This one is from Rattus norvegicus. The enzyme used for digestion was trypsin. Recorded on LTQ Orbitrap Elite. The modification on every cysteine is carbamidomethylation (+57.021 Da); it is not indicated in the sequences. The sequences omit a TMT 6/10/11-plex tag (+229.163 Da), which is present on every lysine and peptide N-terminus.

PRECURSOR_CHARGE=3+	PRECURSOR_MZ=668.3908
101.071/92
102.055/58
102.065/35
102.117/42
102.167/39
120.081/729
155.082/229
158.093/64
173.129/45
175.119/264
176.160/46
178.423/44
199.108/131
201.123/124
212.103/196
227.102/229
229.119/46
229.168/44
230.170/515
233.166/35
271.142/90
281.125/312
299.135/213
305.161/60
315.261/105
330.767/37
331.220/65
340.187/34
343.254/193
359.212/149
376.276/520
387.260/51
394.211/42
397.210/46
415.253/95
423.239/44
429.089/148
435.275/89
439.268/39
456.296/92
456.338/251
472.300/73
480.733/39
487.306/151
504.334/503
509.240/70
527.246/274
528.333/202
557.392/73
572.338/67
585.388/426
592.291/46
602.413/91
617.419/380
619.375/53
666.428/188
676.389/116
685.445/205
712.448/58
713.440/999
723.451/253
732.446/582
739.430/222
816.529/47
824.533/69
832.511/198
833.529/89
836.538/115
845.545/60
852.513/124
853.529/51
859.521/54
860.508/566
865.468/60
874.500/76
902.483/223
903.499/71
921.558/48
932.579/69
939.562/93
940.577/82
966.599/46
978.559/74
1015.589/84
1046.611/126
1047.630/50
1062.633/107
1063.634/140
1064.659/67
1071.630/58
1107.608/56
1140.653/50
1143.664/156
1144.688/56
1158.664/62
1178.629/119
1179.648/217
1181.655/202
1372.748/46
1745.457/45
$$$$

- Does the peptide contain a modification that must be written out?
  None to report.

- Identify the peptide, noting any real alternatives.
  #1 ILEQFPGGSIDLQK | 0.99

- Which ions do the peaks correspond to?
  b4+ (713.44), Imm-F (120.08), y4+ (732.45), b5+ (860.51), y1+ (376.28), whole tag (230.17), y2+ (504.33), b3+ (585.39), y3+ (617.42), int(PGGSID) (527.25), b2+ (456.34), int(PG) (155.08), int(PGGS) (299.14), a4+ (685.45), a5+ (832.51), int(PGG) (212.10), b1+ (343.25), y9+ (1143.66), y2-NH3+ (487.31), y8+ (1046.61), int(SI) (201.12), a1+ (315.26), Imm-Q (101.07), a3+ (557.39), y9++ (572.34), Imm-E (102.06), int(ID) (229.12), int(SI-CO) (173.13)

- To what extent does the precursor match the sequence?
  theoretical_mz=668.3908; error=0.0 ppm.